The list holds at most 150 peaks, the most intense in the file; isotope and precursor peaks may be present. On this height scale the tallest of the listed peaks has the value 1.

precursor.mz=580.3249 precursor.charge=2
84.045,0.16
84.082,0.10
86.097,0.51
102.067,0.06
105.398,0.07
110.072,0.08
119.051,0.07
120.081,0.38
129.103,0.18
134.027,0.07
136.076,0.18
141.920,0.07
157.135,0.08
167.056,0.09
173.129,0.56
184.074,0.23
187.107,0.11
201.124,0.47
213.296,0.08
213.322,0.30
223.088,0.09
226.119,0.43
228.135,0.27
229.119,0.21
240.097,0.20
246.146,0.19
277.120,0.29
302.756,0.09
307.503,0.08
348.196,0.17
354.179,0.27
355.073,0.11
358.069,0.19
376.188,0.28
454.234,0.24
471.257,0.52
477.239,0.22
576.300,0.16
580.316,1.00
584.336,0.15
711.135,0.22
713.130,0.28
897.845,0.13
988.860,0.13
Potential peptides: {"SLFEVLPQQV": "firm, 99%"}
Formula: C54H86N12O16
Monoisotopic mass: 1158.6285 Da
Error: +5.8 ppm
Backbone bonds with an ion: 6 of 9
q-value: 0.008
From protein: Utrophin (UTRN, P46939)
Stretches of unproven order: S1-L2, P7-Q8, Q9-V10
Matched peaks: 84.05 is imm. E-H2O, 86.10 is imm. L/I, 120.08 is imm. F, 173.13 is a2, 201.12 is b2, 226.12 is int(PQ), 228.14 is y2-H2O, 229.12 is y2-NH3, 246.15 is y2, 277.12 is int(FE), 348.20 is b3, 354.18 is int(PQQ), 376.19 is int(FEV), 454.23 is y4-NH3, 471.26 is y4, 477.24 is b4, 576.30 is b5, 584.34 is y5

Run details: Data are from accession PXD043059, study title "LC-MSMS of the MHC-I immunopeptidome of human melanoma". Organism: Homo sapiens. Experimental condition: extract: MHC class I immunoprecipitated peptides. Enzyme field: none; sample not digested. Spectra from orbitrap.